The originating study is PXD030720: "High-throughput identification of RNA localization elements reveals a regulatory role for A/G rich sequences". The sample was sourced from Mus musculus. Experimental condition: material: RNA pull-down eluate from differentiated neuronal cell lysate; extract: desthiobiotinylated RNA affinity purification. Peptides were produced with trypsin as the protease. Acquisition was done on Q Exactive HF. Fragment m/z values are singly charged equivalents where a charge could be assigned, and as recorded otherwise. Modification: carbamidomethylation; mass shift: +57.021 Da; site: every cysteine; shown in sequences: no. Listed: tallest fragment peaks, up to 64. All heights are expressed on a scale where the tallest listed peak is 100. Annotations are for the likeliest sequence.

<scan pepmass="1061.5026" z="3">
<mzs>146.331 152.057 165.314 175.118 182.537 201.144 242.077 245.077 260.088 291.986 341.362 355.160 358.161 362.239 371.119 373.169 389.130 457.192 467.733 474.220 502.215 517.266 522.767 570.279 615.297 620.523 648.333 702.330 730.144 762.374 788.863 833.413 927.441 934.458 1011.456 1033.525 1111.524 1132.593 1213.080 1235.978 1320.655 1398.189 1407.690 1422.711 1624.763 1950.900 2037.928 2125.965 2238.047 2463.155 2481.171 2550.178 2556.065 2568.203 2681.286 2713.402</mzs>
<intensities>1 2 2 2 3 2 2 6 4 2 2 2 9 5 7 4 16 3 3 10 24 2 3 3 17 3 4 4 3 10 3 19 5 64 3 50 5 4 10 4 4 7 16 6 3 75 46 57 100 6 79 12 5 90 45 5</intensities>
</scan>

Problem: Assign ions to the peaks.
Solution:
362.24  y_3 +SKK
648.33  y_6 +GND
762.37  y_7 +N
833.41  y_8 +A
934.46  y_9 +T
467.73  y_9 2+
1033.53  y_10 +V
517.27  y_10 2+
1132.59  y_11 +V
1320.66  y_13 +GM
1407.69  y_14 +S
1950.90  y_19
2037.93  y_20 +S
2238.05  y_22 +LS
2481.17  y_25 +GSV
2568.20  y_26 +S
2681.29  y_27 +L
260.09  b_3 +GSD
389.13  b_4 +E
502.22  b_5 +L
615.30  b_6 +L
702.33  b_7 +S
2463.16  y_25-H2O
2550.18  y_26-H2O
242.08  b_3-H2O
371.12  b_4-H2O
474.22  a_5
245.08  internal-DE
358.16  internal-DEL

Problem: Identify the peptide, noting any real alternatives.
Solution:
* GSDELLSGSVLSSPNSNMSGMVVTANGNDSKK [high, 99%]

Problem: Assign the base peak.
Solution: Peak m/z 2238.047 -> y_22: the last 22 residues (LSSPNSNMSGMVVTANGNDSKK), charge 1+.

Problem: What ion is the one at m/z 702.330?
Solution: That peak, m/z 702.330, is b_7: the first 7 residues (GSDELLS), charge 1+.